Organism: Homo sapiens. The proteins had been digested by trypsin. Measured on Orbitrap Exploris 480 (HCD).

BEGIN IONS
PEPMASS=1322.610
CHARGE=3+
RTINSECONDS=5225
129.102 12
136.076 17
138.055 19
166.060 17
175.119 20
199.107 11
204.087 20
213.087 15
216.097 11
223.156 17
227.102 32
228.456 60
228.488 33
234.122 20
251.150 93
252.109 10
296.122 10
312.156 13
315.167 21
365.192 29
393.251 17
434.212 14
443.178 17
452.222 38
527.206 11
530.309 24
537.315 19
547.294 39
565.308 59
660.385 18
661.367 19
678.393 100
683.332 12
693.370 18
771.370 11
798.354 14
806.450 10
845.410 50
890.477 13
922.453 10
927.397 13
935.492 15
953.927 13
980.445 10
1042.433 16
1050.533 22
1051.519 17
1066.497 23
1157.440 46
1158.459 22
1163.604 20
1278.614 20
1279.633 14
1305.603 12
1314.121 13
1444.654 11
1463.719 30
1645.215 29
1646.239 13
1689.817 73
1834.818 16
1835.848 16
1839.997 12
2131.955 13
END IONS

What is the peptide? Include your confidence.
LHNSIIPDVLEEDEDDPESEPEGQDIDELYHFVK
Posterior probability: 0.99

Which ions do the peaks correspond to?
b6 678.39, b2 251.15, y14 1689.82, b5 565.31, y14^2 845.41, b5-H2O 547.29, b4 452.22, internal-PE 227.10, y12 1463.72, b3 365.19, y4 530.31, y18^2 1066.50, y8 1050.53, internal-NSI 315.17, y9 1163.60, y10 1278.61, b6-NH3 661.37, a5 537.32, y5 693.37, b6-H2O 660.39, y3 393.25, imm Y 136.08, internal-PESE 443.18, a2 223.16, b16 1834.82, internal-PD 213.09, y7 935.49, b4-H2O 434.21, b8 890.48, y18 2131.96, internal-PDV 312.16, y1-H2O 129.10, internal-PEGQD 527.21, internal-PE-CO 199.11, y6 806.45, internal-HN 252.11

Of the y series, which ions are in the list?
y3, y4, y5, y6, y7, y8, y9, y10, y12, y14 and y18.

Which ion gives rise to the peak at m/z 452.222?
m/z 452.222, ion b4, the first 4 residues (LHNS), charge 1+.

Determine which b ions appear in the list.
b2, b3, b4, b5, b6, b8 and b16.